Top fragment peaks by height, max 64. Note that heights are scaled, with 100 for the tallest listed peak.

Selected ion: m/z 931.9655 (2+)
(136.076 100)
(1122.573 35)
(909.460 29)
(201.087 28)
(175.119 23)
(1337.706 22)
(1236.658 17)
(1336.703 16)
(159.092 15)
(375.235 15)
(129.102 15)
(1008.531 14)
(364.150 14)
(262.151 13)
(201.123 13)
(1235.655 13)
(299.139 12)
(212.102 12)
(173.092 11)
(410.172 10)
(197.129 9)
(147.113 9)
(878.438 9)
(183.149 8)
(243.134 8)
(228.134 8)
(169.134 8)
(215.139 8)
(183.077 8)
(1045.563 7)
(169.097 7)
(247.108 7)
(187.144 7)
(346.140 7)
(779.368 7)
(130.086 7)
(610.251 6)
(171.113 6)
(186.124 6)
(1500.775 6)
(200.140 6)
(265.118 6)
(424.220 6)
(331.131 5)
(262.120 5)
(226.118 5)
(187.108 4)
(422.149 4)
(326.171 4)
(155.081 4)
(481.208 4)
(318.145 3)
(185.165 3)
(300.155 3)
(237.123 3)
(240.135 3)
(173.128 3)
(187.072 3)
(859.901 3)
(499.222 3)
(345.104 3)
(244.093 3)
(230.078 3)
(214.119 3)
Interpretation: EAYYTINVC(cam)NFILSR (0.99)
PTMs: carbamidomethylation on C9
Elemental formula: C84H127N21O25S
Share of listed intensity explained: 69%
Cleavages seen: 10 of 14
Ions assigned:
136.076	imm Y
1122.573	y9
909.460	y7
201.087	b2
175.119	y1
1337.706	y11 iso1
1236.658	y10 iso1
1336.703	y11
375.235	y3
1008.531	y8
364.150	b3
262.151	y2
201.123	int LS
1235.655	y10
173.092	a2
197.129	int TI-H2O
228.134	int IN
215.139	int TI
183.077	b2-H2O
247.108	int YT-H2O
187.144	int TI-CO
346.140	b3-H2O
610.251	b5-H2O
186.124	int NV-CO
200.140	int IN-CO
265.118	int YT
262.120	int NF
422.149	int C(cam)NF
237.123	int YT-CO
173.128	int LS-CO
499.222	int AYYT
214.119	int NV

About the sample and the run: Digestion was done with trypsin. The instrument in this experiment was Q Exactive; ions were fragmented by HCD.